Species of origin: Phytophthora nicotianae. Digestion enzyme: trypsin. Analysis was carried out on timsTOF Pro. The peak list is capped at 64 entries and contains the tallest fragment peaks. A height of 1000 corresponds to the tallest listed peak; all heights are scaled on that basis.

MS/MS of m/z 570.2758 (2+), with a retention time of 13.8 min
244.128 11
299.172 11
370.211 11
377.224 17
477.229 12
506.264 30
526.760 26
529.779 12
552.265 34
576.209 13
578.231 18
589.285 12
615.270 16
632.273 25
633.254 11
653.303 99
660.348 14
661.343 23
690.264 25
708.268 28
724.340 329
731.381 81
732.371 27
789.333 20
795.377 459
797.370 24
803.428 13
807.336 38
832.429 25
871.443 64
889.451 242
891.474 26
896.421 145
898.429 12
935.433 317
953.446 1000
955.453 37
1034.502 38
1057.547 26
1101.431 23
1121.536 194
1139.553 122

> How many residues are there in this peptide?
Residue count: 11.

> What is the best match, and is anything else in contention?
SVGTAAM[Oxidation]EMVK (0.99)

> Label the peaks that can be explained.
953.446 = y9, 795.377 = y7, 724.340 = y6, 935.433 = y9-H2O, 889.451 = y9-CH4SO, 896.421 = y8, 1139.553 = precursor, 653.303 = y5, 731.381 = y7-CH4SO, 1034.502 = y10-H2O, 506.264 = y4, 526.760 = y10^2, 832.429 = y8-CH4SO, 377.224 = y3, 477.229 = y9^2, 244.128 = b3

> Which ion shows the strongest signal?
Peak at m/z 953.446, assigned y9: the last 9 residues (GTAAMEMVK), charge 1+.

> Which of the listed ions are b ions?
b3.

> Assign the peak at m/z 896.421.
m/z 896.421 is identified as y8, representing the last 8 residues (TAAMEMVK), charge 1+.